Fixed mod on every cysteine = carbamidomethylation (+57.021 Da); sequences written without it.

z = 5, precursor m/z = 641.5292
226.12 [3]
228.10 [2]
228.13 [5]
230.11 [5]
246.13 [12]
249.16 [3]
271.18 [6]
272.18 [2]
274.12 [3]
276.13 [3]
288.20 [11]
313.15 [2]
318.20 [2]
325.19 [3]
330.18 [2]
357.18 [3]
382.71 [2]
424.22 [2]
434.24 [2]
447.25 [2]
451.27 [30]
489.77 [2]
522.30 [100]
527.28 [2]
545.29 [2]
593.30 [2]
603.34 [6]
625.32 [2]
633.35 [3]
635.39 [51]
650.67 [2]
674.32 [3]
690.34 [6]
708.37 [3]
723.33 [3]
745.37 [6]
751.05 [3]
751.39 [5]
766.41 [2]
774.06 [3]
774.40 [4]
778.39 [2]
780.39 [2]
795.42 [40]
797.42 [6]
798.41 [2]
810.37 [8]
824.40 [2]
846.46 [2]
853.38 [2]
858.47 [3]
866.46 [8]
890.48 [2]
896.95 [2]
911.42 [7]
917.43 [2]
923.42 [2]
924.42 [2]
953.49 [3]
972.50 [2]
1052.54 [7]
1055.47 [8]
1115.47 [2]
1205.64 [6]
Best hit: NSKPVHTTILNPHIHLM[+15.9949]GDESACIAYIR
Estimated confidence: 0.90
Precursor error: +2.5 ppm | Bond coverage: 12 of 27 | Source protein: Calcium/calmodulin-dependent protein kinase type II subunit alpha (Camk2a, P11798) | Protein positions: 406-433 | Taxon: Mus musculus
Annotation: {"y4+": 522.30, "y5+": 635.39, "y6+": 795.42, "y3+": 451.27, "internal-CI-CO": 246.13, "y2+": 288.20, "y7+": 866.46, "b19-H2O++": 1052.54, "b11++": 603.34, "y2-NH3+": 271.18, "b20+++ 13C": 751.39, "internal-LN": 228.13, "internal-CI": 274.12, "y8+": 953.49, "b20+++": 751.05, "internal-LNP": 325.19, "y3-NH3+": 434.24, "b3+": 330.18, "b9++": 489.77, "y20+++": 780.39, "b8-H2O++": 424.22, "b3-NH3+": 313.15, "y5++": 318.20, "b7++": 382.71, "y6-NH3+": 778.39}

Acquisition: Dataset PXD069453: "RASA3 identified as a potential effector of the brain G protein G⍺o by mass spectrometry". Organism: Mus musculus. The sample: material: whole brain lysate immunoprecipitate; treatment: anti-Gαo IP, GDP; dose: 100 µM nucleotide; extract: gel plug in-gel tryptic digest. The protease here was trypsin. Instrument | Q Exactive Plus.